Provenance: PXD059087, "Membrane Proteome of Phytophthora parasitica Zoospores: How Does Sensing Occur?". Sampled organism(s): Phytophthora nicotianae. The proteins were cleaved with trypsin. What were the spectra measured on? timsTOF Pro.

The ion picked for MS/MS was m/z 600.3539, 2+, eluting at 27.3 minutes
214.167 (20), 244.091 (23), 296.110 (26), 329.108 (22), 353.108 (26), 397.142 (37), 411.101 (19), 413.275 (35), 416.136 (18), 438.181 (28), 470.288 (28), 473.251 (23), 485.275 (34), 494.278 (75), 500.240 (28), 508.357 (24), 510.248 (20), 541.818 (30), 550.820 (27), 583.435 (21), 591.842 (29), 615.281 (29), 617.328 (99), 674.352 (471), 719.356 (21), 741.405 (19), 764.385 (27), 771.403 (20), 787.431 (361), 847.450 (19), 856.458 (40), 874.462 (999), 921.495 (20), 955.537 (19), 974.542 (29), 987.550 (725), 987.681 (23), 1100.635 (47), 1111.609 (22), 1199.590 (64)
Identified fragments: 617.328 -> y5 | 674.352 -> y6 | 787.431 -> y7 | 874.462 -> y8 | 987.550 -> y9 | 494.278 -> y9++ | 1100.635 -> y10 | 550.820 -> y10++ | 413.275 -> b4 | 485.275 -> y4-H2O | 856.458 -> y8-H2O | 541.818 -> y10-H2O++ | 508.357 -> b5-H2O | 591.842 -> p-NH3++ | 244.091 -> internal QD
Candidate: VLISIGNQDIK
Reliability: very high, 99%
Mods: none
Error: +0.9 ppm
Intensity explained: 83%
Bond coverage: 6 of 10
Observed mass: 1198.693 Da
Stretches of unproven order: N7-K11